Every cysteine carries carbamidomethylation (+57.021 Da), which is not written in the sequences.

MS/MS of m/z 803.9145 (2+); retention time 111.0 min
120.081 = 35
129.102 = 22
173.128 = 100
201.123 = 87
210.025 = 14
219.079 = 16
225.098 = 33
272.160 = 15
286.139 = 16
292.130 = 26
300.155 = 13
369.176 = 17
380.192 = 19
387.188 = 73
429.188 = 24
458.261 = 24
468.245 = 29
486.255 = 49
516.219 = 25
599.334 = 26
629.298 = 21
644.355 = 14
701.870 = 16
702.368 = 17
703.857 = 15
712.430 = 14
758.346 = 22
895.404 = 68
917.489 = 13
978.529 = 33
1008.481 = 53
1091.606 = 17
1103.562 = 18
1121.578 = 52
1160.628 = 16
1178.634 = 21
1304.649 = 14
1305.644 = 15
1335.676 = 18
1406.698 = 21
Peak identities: 292.130: y2, 429.188: y3, 516.219: y4, 629.298: y5, 758.346: y6, 895.404: y7, 1008.481: y8, 1121.578: y9, 1335.676: y11, 1406.698: y12, 703.857: y12++, 201.123: b2, 272.160: b3, 387.188: b4, 486.255: b5, 599.334: b6, 712.430: b7, 978.529: b9, 1091.606: b10, 1178.634: b11, 701.870: b13++, 1103.562: y9-H2O, 369.176: b4-H2O, 468.245: b5-H2O, 1160.628: b11-H2O, 173.128: a2, 458.261: a5, 225.098: int. SH, 286.139: int. ADV, 300.155: int. LAD, 380.192: int. IHE, 702.368: b13++ iso1
Proposed sequence: SLADVIIHEISHSW
Confidence: near certain
Mods: none
Elemental formula: C73H111N19O22
Calculated mass: 1605.8151 Da
Error: -0.4 ppm
Matched intensity: 87%
Backbone bonds with an ion: 12 of 13
Protein: Aminopeptidase B (RNPEP, Q9H4A4)
Protein's organism: Homo sapiens
Observed mass: 1605.814 Da

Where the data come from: Sample origin: Homo sapiens. Experimental condition: material: lung tissue; clinical group: adjacent non-malignant lung tissue; method: nanoLC-MS/MS, Q Exactive Plus, data-dependent, label-free. Ions fragmented via HCD.